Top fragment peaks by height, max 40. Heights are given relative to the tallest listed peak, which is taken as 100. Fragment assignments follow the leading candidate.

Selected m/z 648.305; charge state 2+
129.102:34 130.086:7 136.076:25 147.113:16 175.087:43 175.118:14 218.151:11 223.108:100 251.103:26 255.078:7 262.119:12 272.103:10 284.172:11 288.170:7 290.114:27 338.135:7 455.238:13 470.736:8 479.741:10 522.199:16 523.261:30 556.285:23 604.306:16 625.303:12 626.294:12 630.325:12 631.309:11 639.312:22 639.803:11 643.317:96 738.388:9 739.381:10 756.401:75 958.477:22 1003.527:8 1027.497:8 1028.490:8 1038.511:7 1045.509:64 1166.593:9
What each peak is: {"147.113": "y1", "284.172": "y2", "455.238": "y4", "556.285": "y5", "643.317": "y6", "756.401": "y7", "958.477": "y8", "479.741": "y8 2+", "1045.509": "y9", "523.261": "y9 2+", "251.103": "b2", "338.135": "b3", "129.102": "y1-H2O", "130.086": "y1-NH3", "625.303": "y6-H2O", "626.294": "y6-NH3", "738.388": "y7-H2O", "739.381": "y7-NH3", "470.736": "y8-H2O 2+", "1027.497": "y9-H2O", "1028.490": "y9-NH3", "522.199": "b4-H2O", "223.108": "a2", "262.119": "internal SW[+15.9949]-CO", "272.103": "internal SW[+15.9949]-H2O", "290.114": "internal SW[+15.9949]", "136.076": "immonium Y"}
Leading candidate: SYSW[+15.9949]LSTGNHK [90%]
Mods: oxidation on W4
Elemental formula: C57H82N16O19
Calculated monoisotopic mass: 1294.5942 Da
Protein's organism: Methanococcus maripaludis
Order not fixed by the main ion series: S1-Y2, G8-N9

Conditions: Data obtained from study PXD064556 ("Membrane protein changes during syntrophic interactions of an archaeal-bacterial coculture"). Organisms in this study: Nitratidesulfovibrio vulgaris str. Hildenborough and Methanococcus maripaludis S2. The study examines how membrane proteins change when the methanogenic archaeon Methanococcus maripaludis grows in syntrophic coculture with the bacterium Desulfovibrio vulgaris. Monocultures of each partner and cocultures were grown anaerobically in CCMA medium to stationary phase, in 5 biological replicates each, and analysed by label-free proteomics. The sample: treatment: monoculture; material: whole cells; medium: CCMA medium, anaerobic, 37 °C; time: stationary phase. Cleaved with trypsin. Measured on Orbitrap Exploris 480 (HCD).